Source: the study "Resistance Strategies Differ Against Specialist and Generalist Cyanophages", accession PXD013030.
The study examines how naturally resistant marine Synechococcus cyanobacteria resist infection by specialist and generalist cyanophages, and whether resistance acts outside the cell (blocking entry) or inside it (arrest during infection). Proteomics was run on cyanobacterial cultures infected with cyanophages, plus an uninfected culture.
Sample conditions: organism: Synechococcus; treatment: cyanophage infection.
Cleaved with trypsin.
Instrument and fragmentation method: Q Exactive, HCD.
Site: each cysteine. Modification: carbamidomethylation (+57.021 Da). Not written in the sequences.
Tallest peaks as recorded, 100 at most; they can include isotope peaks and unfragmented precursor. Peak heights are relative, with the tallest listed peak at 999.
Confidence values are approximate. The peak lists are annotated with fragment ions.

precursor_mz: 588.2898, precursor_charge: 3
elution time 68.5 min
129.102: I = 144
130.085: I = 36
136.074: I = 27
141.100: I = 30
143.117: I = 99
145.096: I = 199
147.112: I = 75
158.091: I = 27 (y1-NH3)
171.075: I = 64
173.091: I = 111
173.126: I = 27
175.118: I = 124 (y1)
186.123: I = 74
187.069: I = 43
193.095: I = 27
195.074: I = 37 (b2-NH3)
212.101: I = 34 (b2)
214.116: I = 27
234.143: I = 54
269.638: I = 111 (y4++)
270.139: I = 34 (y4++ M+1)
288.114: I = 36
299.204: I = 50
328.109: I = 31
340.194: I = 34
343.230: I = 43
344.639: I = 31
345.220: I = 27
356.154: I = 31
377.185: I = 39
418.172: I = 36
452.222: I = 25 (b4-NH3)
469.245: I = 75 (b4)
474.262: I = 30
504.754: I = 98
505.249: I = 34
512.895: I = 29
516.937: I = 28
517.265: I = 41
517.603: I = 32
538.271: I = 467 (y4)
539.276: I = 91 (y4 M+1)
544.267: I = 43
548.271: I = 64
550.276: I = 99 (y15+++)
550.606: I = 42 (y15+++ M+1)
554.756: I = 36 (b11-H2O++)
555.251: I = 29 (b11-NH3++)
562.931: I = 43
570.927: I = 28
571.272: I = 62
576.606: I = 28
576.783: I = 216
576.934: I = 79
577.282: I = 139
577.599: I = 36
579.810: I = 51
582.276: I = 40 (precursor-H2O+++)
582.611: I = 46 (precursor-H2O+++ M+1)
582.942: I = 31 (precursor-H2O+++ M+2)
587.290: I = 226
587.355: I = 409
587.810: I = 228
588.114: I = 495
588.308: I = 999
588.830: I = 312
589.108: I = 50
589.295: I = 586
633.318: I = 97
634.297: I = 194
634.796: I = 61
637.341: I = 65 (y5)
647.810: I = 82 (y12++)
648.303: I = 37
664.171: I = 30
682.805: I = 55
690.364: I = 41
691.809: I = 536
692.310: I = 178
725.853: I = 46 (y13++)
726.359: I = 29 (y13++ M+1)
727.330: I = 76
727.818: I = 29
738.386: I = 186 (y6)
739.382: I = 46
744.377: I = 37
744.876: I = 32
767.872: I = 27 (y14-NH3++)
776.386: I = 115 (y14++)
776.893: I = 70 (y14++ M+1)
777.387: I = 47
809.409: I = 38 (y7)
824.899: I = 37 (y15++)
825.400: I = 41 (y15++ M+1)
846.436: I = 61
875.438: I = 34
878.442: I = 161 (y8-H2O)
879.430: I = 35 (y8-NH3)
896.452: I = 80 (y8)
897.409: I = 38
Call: NPTRPGPM(ox)SATVPHER
Certainty: very strong
Modifications: oxidation on M8
Monoisotopic mass: 1761.8581 Da
Matched intensity: 24%
Neutral mass: 1761.848 Da
Stretches of unproven order: P5-M8, P13-E15